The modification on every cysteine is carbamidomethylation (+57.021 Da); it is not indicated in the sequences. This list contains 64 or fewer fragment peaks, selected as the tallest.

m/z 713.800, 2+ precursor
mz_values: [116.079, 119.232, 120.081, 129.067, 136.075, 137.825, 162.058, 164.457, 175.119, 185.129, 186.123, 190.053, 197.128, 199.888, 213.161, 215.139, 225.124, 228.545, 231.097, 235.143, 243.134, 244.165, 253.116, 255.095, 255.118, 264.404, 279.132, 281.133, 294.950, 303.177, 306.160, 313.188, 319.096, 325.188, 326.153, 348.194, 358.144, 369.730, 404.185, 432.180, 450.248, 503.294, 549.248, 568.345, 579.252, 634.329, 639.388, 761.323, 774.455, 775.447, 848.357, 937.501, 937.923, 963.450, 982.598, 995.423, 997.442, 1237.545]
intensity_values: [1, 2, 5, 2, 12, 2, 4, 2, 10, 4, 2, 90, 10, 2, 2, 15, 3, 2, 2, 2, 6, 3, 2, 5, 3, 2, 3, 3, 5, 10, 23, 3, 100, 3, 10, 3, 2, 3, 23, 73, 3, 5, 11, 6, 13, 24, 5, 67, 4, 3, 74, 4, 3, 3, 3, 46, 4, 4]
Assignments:
* 175.119 = y1
* 306.160 = y2
* 549.248 = y4
* 761.323 = y6
* 848.357 = y7
* 995.423 = y8
* 1237.545 = y10
* 190.053 = b1
* 319.096 = b2
* 432.180 = b3
* 579.252 = b4
* 255.095 = b2-CH4SO
* 162.058 = a1
* 404.185 = a3
* 215.139 = internal EL-CO
* 225.124 = internal EL-H2O
* 243.134 = internal EL
* 348.194 = internal LFS
* 120.081 = imm(F)
Suggested sequence: [+42.0106]-M[+15.9949]ELFSPDQDMR (almost certain)
Mods: acetylation on the N-terminus and oxidation on M1
Monoisotopic mass: 1425.5905 Da
Order not shown by the fragments: P6-D7, Q8-D9

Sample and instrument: The sample derives from Homo sapiens. These are HCD spectra.